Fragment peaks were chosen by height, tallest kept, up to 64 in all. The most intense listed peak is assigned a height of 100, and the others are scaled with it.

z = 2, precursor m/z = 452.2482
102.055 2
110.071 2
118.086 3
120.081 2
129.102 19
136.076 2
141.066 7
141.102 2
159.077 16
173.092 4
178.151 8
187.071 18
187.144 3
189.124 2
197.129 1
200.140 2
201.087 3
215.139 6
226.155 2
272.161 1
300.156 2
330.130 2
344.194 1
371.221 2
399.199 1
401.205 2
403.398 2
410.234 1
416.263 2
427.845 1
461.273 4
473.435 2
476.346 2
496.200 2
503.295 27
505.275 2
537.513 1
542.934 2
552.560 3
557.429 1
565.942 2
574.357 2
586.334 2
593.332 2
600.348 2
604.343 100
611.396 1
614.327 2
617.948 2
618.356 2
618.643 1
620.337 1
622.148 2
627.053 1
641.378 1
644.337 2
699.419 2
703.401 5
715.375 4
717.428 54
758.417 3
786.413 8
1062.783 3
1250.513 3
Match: GEITSRAAV [very high, 99%]
Modified residues: none
Formula: C37H66N12O14
Error: -0.3 ppm
From protein: S-adenosylmethionine synthase isoform type-2 (MAT2A, P31153)
Position in protein: 69-77
Neutral mass: 902.482 Da
Order not fixed by the main ion series: G1-E2
Peaks accounted for:
y6: 604.343
y7: 717.428
y5: 503.295
b2: 187.071
a2: 159.077
b8: 786.413
int IT: 215.139
b7: 715.375
a8: 758.417
y1: 118.086
int IT-CO: 187.144
y4: 416.263
b3: 300.156
imm E: 102.055
b4: 401.205
y2: 189.124
y7-H2O: 699.419
y6-H2O: 586.334
b6: 644.337
int IT-H2O: 197.129
a3: 272.161

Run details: The origin of the sample is Homo sapiens. Conditions of this sample: strain: ECN90 beta-cell line; material: pancreatic beta cells; treatment: interferon-alpha; fraction: even HPLC fractions pool. Digestion protocol: none (no protease). Spectra from Q Exactive HF.